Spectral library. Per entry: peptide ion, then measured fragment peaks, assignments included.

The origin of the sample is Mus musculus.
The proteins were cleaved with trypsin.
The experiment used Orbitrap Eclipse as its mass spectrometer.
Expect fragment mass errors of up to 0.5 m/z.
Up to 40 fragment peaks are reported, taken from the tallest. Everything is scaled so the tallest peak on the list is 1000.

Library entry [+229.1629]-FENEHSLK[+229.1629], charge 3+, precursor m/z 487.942
```text
221.20   77
230.24   479
248.28   66
345.29   65
348.29   138 y4-H2O²⁺
349.20   80
357.37   163 y4²⁺
376.31   542 y1
377.26   201
421.19   171
423.42   138
429.85   255
443.87   348 b5²⁺
456.10   376
466.46   439
478.72   299
482.16   370 prec-H2O³⁺
506.29   313 b2
552.87   70
558.37   100 y3-H2O
574.34   70
576.42   1000 y3
577.45   193 y3 iso1
586.41   84
592.35   131 a3
620.36   610 b3
621.46   198 b3 iso1
630.39   114
654.75   81
713.64   126
721.33   481
722.29   123
729.61   73
748.72   81
749.48   900 b4
750.59   217 b4 iso1
817.38   80
818.47   70
819.45   151
820.43   114
```
Confidence: confident

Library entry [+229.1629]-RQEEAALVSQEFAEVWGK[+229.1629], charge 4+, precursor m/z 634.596
```text
201.08   65
216.15   39
230.11   75
258.14   43
301.71   109
376.26   119 y1
433.29   487 y2
434.29   123 y2 iso1
457.87   98 b6²⁺
514.45   402 b7²⁺ or b2
563.96   301 b8²⁺
564.92   49
598.41   125
600.30   54
607.56   168 b9²⁺
619.36   479 y3
620.48   164 y3 iso1
662.24   53
662.97   69
671.56   247 b10²⁺
672.44   47
718.37   68 y4
719.26   40 y4 iso1
722.13   118
727.12   61
736.17   1000 b11²⁺
737.50   45
796.00   45
800.65   66
809.64   232 b12²⁺
845.20   119 b13²⁺
846.15   38
847.49   42 y5
895.53   55
909.77   192 b14²⁺
910.55   53
914.38   38 b6
1027.58   89 b7
1126.70   54 b8
1127.64   45 b8 iso1
```
Confidence: confident